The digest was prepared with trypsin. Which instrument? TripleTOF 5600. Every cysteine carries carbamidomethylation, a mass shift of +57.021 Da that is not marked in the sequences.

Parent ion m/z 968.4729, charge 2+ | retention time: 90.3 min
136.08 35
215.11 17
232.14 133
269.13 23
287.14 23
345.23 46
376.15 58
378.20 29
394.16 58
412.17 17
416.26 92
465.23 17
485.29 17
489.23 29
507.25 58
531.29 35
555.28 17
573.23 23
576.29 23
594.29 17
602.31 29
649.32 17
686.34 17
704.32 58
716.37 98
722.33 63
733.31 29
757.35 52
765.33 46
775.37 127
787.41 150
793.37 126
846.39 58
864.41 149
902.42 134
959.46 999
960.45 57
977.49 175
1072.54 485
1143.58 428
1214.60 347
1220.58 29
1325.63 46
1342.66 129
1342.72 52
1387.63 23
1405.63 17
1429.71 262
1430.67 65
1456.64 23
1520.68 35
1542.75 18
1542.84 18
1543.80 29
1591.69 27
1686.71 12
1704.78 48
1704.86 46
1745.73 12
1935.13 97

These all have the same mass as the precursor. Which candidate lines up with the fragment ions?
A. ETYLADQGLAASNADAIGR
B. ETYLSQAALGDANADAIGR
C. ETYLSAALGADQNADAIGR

B, which is ETYLSQAALGDANADAIGR.

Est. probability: 0.99
Annotated peaks:
  959.46 y10
  1072.54 y11
  1143.58 y12
  1214.60 y13
  1429.71 y15
  977.49 b9
  787.41 y8
  864.41 b8
  902.42 y9
  232.14 y2
  1342.66 y14
  775.37 b7-H2O
  793.37 b7
  716.37 y7
  416.26 y4
  722.33 b6
  376.15 b3-H2O
  394.16 b3
  507.25 b4
  704.32 b6-H2O
  846.39 b8-H2O
  960.45 b9-NH3
  1704.78 b17
  345.23 y3
  1325.63 y14-NH3
  531.29 y5
  1520.68 b15
  1220.58 b12
  378.20 int(TYL)
  489.23 b4-H2O
  1591.69 b16
  1387.63 b14-H2O
  215.11 y2-NH3
  465.23 int(TYLS)
  594.29 b5